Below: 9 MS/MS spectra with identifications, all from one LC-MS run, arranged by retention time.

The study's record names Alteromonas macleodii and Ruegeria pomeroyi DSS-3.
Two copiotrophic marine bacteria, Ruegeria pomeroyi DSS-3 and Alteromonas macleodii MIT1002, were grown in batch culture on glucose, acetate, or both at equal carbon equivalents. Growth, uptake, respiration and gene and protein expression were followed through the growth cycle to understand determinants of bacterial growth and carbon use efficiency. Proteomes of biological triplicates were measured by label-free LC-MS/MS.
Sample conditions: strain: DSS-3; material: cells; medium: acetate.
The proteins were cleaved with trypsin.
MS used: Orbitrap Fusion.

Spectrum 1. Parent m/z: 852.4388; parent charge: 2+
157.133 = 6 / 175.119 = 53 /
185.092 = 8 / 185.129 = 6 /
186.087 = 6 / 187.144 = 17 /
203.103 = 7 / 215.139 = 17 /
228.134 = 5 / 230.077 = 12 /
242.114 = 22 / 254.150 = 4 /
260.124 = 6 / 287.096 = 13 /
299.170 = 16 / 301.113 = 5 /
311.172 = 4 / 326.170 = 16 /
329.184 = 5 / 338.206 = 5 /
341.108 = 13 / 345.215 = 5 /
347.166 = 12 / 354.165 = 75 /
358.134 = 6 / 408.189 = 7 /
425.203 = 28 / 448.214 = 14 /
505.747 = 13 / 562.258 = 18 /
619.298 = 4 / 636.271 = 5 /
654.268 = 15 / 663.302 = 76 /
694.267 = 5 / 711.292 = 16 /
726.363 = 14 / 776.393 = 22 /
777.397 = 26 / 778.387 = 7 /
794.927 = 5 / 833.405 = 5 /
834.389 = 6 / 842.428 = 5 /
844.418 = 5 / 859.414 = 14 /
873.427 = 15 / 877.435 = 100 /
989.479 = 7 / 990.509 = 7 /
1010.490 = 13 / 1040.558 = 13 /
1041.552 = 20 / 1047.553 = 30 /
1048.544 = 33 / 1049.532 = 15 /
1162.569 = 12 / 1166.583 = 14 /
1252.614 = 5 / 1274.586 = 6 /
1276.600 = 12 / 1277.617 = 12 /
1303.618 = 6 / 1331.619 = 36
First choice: [-17.0265]-QLLEAGVHFGHQTQR - 0.90
Mods: cyclisation to pyroglutamate on the N-terminus | Theoretical neutral mass: 1702.8540 Da | Share of listed intensity explained: 13% | Bonds covered: 6 of 14
Annotated peaks:
175.119 → y1
338.206 → b3
505.747 → y8(2+)
726.363 → y6
873.427 → y7
1010.490 → y8
1166.583 → y10

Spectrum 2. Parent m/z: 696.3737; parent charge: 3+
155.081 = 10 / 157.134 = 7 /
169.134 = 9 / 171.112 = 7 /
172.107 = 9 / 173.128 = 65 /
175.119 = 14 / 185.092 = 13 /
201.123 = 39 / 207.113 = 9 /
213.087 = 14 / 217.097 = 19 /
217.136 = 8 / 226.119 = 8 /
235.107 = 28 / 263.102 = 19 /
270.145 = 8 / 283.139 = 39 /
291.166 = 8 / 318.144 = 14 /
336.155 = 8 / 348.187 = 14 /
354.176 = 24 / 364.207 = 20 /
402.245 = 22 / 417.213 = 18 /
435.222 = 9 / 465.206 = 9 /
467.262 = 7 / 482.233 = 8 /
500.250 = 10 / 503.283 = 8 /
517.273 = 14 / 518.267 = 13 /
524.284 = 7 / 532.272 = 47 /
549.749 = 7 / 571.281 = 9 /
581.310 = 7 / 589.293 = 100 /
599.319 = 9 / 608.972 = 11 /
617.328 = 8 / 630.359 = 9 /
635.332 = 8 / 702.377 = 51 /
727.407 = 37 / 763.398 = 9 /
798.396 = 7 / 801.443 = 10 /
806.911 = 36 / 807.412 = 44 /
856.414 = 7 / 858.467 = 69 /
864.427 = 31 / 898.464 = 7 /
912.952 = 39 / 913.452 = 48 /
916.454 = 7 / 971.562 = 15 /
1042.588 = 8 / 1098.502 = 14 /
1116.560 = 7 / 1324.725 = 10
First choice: TVSFTVQPGQAIGVIGPSGSGK - 0.99
Mods: none | Theoretical neutral mass: 2086.1059 Da | Share of listed intensity explained: 56% | Bonds covered: 12 of 21
Annotated peaks:
155.081 → int(PG)
171.112 → int(IG)
173.128 → a2
185.092 → int(PS)
201.123 → b2
207.113 → int(SF-CO)
217.097 → int(SF-H2O)
226.119 → int(QP)
235.107 → int(SF)
270.145 → b3-H2O
283.139 → int(QPG)
291.166 → y3
318.144 → int(SFT-H2O)
336.155 → int(SFT)
348.187 → y4
354.176 → int(PGQA)
417.213 → b4-H2O
435.222 → b4
467.262 → int(PGQAI)
524.284 → int(PGQAIG)
532.272 → y6
571.281 → y7-H2O
589.293 → y7
617.328 → b6-H2O
702.377 → y8
763.398 → b7
801.443 → y9
858.467 → y10
1042.588 → y12
1116.560 → b11
1324.725 → y15
Probably mixed in: FDPDGFRPQEGNPLDNLR (3+, m/z 696.34): y1 175.119, b2 263.102, y3 402.245, y4 517.273, y5 630.359, y6 727.407

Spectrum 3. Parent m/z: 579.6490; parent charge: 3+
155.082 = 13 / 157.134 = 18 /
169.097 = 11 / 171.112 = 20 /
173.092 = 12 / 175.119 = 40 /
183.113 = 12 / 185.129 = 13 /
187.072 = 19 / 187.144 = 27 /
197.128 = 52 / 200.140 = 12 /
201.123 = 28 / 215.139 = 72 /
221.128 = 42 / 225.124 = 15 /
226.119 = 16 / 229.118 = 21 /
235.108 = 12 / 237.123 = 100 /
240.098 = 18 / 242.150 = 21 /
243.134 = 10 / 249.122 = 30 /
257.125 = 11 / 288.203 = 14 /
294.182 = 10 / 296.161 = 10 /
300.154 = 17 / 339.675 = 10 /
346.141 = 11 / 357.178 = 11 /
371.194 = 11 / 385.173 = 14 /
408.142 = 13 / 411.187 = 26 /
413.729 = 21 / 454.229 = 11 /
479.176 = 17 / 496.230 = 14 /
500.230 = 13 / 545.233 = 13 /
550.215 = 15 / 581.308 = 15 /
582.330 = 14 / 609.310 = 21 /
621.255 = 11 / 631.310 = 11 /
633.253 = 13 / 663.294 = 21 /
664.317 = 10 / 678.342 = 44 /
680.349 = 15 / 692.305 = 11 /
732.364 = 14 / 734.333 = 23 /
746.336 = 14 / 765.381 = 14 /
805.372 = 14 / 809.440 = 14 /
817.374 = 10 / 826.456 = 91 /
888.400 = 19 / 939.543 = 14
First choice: EIADLQQLPFNHLAK - 0.90
Mods: none | Theoretical neutral mass: 1735.9257 Da | Share of listed intensity explained: 31% | Bonds covered: 4 of 14
Annotated peaks:
200.140 → y2-H2O
201.123 → y2-NH3
215.139 → a2
225.124 → b2-H2O
243.134 → b2
296.161 → b3-H2O
300.154 → int(IAD)
357.178 → int(DLQ)
411.187 → b4-H2O
413.729 → y7(2+)
496.230 → int(PFNH)
582.330 → y5
609.310 → int(PFNHL)
680.349 → int(PFNHLA)
809.440 → y7-NH3
826.456 → y7
939.543 → y8

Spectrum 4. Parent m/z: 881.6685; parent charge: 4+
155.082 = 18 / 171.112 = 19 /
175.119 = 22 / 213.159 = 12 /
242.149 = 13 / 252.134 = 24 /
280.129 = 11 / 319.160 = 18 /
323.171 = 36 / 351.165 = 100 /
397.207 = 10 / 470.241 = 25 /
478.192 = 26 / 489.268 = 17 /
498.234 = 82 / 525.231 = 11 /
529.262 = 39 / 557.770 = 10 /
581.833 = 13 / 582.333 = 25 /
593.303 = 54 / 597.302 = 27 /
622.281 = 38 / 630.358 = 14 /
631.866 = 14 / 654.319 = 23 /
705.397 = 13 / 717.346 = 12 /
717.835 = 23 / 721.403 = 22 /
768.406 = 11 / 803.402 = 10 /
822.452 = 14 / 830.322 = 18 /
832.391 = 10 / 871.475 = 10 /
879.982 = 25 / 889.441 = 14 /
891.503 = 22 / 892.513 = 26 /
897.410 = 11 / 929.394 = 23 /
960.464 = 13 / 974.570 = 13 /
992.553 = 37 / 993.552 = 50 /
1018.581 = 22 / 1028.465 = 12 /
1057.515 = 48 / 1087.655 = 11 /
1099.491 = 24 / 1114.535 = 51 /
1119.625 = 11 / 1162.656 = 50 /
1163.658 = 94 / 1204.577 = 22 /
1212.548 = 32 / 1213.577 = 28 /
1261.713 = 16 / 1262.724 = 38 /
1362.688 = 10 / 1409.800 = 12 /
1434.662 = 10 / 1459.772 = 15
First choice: AGAYDPPPGASDLPGLEC[+57.0215]SGEVVAVGPGAEDVAVGDK - 0.90
Mods: carbamidomethylation on C18 | Theoretical neutral mass: 3522.6461 Da | Share of listed intensity explained: 24% | Bonds covered: 9 of 36
Annotated peaks:
252.134 → int(PPG)
319.160 → y3
323.171 → int(PPGA)
397.207 → int(PGLE)
478.192 → b5
489.268 → y5
525.231 → int(PPGASD)
529.262 → y11(2+)
557.770 → y12(2+)
832.391 → y8
897.410 → b10
960.464 → y10
1057.515 → y11
1114.535 → y12
1204.577 → y25-NH3(2+)
1212.548 → b13

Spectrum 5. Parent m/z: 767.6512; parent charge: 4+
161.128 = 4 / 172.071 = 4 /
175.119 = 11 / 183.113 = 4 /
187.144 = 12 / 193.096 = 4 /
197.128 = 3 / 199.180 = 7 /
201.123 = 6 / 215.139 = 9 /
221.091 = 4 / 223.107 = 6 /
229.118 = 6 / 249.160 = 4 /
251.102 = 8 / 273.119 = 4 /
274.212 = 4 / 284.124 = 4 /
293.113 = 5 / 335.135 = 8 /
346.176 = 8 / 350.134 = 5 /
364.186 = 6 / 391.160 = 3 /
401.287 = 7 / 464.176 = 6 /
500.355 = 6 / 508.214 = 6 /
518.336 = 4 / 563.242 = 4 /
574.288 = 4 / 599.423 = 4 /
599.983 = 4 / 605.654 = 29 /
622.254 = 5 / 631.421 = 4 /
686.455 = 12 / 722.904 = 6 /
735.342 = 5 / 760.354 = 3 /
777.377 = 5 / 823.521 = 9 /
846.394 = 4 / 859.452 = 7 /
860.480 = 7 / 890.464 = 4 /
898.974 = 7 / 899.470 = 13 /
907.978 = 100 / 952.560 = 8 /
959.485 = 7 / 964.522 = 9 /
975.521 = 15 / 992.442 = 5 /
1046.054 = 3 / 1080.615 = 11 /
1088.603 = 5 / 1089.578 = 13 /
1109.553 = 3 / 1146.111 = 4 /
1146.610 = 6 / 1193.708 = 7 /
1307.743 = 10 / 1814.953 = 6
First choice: LTNGYEVISYIPGESHNLQEHSVVLIR - 0.99
Mods: none | Theoretical neutral mass: 3066.5774 Da | Share of listed intensity explained: 83% | Bonds covered: 18 of 26
Annotated peaks:
172.071 → int(NG)
175.119 → y1
183.113 → int(IS-H2O)
187.144 → a2
193.096 → int(GY-CO)
197.128 → b2-H2O
201.123 → int(IS)
215.139 → b2
221.091 → int(GY)
223.107 → int(SY-CO)
229.118 → int(EV)
251.102 → int(SY)
273.119 → int(TNG)
284.124 → int(PGE)
293.113 → int(YE)
335.135 → int(NGY)
346.176 → int(ISY-H2O)
350.134 → int(GYE)
364.186 → int(ISY)
401.287 → y3
464.176 → int(NGYE)
500.355 → y4
508.214 → int(PGESH)
599.423 → y5
605.654 → y16(3+)
622.254 → int(PGESHN)
686.455 → y6
722.904 → y12(2+)
760.354 → b7-NH3
777.377 → b7
823.521 → y7
859.452 → y15(2+)
890.464 → b8
898.974 → y16-H2O(2+)
899.470 → y16-NH3(2+)
907.978 → y16(2+)
952.560 → y8
959.485 → b9-H2O
964.522 → y17(2+)
1046.054 → y18(2+)
1080.615 → y9
1089.578 → y19(2+)
1146.111 → y20(2+)
1146.610 → y20(2+) M+1
1193.708 → y10
1307.743 → y11
1814.953 → y16

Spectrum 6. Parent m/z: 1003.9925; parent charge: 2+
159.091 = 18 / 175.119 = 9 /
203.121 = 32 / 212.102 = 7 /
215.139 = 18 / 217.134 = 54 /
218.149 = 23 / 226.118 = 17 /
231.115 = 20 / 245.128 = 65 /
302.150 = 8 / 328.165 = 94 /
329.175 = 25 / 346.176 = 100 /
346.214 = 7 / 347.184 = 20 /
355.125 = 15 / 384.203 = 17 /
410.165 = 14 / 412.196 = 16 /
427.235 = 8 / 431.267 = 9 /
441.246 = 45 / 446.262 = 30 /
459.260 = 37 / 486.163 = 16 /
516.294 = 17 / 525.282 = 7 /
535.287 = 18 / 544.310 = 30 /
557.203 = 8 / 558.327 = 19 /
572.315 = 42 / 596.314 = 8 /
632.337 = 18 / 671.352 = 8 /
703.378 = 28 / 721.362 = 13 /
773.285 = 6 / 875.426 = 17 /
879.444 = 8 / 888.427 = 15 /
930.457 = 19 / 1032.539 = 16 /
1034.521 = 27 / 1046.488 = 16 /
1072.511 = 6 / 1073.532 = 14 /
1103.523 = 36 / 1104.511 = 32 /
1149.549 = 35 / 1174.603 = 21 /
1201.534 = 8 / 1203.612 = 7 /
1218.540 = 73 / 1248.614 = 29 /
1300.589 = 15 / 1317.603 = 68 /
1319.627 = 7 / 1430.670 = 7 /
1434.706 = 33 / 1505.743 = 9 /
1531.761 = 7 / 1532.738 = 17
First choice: M[+15.9949]VPFSIVNGGNGDAWVEAK - 0.90
Mods: oxidation on M1 | Theoretical neutral mass: 2005.9568 Da | Share of listed intensity explained: 14% | Bonds covered: 8 of 18
Annotated peaks:
159.091 → immonium W
218.149 → y2
427.235 → b4-CH4SO
446.262 → y4
632.337 → y5
703.378 → y6
875.426 → y8
930.457 → y18(2+)
1046.488 → y10
1103.523 → y11

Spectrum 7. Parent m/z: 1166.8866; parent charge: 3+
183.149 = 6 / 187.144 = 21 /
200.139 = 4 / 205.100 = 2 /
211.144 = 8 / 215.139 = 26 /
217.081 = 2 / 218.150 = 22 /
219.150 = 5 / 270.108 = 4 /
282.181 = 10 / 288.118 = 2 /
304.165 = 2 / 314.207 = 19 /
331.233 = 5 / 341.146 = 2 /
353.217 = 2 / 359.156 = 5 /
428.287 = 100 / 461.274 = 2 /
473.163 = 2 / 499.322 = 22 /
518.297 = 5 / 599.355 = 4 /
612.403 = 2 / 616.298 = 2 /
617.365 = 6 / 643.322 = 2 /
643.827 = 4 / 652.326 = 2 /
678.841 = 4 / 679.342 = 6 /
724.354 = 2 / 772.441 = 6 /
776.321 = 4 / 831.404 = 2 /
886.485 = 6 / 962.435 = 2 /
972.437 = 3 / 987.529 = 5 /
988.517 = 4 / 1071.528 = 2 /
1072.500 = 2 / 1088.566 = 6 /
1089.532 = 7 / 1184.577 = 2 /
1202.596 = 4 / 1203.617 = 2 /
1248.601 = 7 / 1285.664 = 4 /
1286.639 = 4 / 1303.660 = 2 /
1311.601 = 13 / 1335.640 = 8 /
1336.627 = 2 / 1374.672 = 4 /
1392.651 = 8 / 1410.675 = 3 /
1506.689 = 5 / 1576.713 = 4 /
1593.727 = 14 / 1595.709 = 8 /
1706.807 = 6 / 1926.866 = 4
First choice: TIVFGVNDDQLTAADTMISNGSC[+57.0215]TTNC[+57.0215]LAPLAK - 0.99
Mods: carbamidomethylation on C23 and carbamidomethylation on C27 | Theoretical neutral mass: 3497.6477 Da | Share of listed intensity explained: 84% | Bonds covered: 24 of 32
Annotated peaks:
183.149 → int(PL-CO)
187.144 → a2
200.139 → y2-H2O
211.144 → int(PL)
215.139 → b2
217.081 → int(DT)
218.150 → y2
270.108 → int(ADT-H2O)
282.181 → int(LAP)
288.118 → int(ADT)
304.165 → int(VFG)
314.207 → b3
331.233 → y3
353.217 → int(APLA)
359.156 → int(TAAD)
428.287 → y4
461.274 → b4
473.163 → int(NDDQ)
499.322 → y5
518.297 → b5
599.355 → b6-H2O
612.403 → y6
616.298 → y11-NH3(2+)
617.365 → b6
772.441 → y7
886.485 → y8
987.529 → y9
1071.528 → b10-H2O
1072.500 → b10-NH3
1088.566 → y10
1089.532 → b10
1184.577 → b11-H2O
1202.596 → b11
1248.601 → y11
1285.664 → b12-H2O
1286.639 → b12-NH3
1303.660 → b12
1335.640 → y12
1374.672 → b13
1392.651 → y13
1506.689 → y14
1576.713 → y15-NH3
1593.727 → y15
1706.807 → y16

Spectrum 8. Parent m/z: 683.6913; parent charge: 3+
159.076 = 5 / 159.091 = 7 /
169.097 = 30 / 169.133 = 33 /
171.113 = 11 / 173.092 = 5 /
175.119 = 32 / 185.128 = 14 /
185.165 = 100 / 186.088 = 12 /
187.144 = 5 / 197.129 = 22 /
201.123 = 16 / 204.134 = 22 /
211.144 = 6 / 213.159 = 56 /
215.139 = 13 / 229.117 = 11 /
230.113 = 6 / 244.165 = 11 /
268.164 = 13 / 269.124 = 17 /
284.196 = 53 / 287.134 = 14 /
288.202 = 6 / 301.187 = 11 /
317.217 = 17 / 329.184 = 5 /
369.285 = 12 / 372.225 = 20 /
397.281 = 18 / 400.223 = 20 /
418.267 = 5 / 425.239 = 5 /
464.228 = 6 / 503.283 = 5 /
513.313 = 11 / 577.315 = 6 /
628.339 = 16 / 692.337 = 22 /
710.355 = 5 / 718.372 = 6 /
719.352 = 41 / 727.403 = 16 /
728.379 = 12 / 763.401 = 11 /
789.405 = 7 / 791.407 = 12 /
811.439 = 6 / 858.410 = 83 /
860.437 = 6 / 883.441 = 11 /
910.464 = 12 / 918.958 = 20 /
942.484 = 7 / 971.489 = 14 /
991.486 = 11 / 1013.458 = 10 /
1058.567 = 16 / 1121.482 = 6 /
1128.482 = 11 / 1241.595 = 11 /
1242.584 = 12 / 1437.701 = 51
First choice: VLMQDFTGVPAVVDLAAM[+15.9949]R - 0.90
Mods: oxidation on M18 | Theoretical neutral mass: 2048.0435 Da | Share of listed intensity explained: 30% | Bonds covered: 8 of 18
Annotated peaks:
175.119 → y1
185.165 → a2
213.159 → b2
268.164 → int(VPA)
464.228 → y4
513.313 → y5-CH4SO
577.315 → y5
628.339 → y6-CH4SO
692.337 → y6
789.405 → y15(2+)
791.407 → y7
918.958 → y17(2+)
991.486 → b9
1058.567 → y10

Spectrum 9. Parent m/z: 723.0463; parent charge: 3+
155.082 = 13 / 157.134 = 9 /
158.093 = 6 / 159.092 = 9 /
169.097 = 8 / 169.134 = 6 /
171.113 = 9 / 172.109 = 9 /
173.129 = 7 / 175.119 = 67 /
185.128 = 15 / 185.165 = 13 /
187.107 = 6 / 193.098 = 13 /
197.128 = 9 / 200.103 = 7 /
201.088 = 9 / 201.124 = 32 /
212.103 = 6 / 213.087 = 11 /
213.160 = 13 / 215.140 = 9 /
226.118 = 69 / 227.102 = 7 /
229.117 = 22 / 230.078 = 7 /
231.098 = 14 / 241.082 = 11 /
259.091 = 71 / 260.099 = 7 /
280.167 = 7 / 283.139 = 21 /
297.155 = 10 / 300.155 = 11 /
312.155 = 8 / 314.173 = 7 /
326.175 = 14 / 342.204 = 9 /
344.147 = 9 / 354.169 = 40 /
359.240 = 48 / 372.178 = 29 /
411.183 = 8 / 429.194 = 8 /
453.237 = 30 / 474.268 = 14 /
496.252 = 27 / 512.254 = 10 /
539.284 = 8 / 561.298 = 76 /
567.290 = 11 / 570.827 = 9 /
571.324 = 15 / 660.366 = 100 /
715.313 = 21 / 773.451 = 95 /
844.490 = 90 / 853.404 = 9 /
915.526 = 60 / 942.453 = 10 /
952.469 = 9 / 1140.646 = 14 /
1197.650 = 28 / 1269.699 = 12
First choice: EEIVEDLAAGPQAALVSDLAR - 0.99
Mods: none | Theoretical neutral mass: 2166.1168 Da | Share of listed intensity explained: 81% | Bonds covered: 13 of 20
Annotated peaks:
155.082 → int(GP)
157.134 → int(LA-CO)
158.093 → y1-NH3
169.097 → int(VS-H2O)
172.109 → int(QA-CO)
175.119 → y1
185.128 → int(LA)
185.165 → int(IV-CO)
187.107 → int(VS)
200.103 → int(QA)
201.124 → int(VE-CO)
213.160 → int(IV)
226.118 → int(PQ)
229.117 → int(VE)
231.098 → a2
241.082 → b2-H2O
259.091 → b2
283.139 → int(GPQ)
297.155 → int(PQA)
300.155 → int(DLA)
342.204 → int(EIV)
344.147 → int(VED)
354.169 → b3-H2O
359.240 → y3
372.178 → b3
453.237 → b4-H2O
474.268 → y4
561.298 → y5
570.827 → y11(2+)
660.366 → y6
715.313 → b6
773.451 → y7
844.490 → y8
915.526 → y9
952.469 → b9-H2O
1140.646 → y11
1197.650 → y12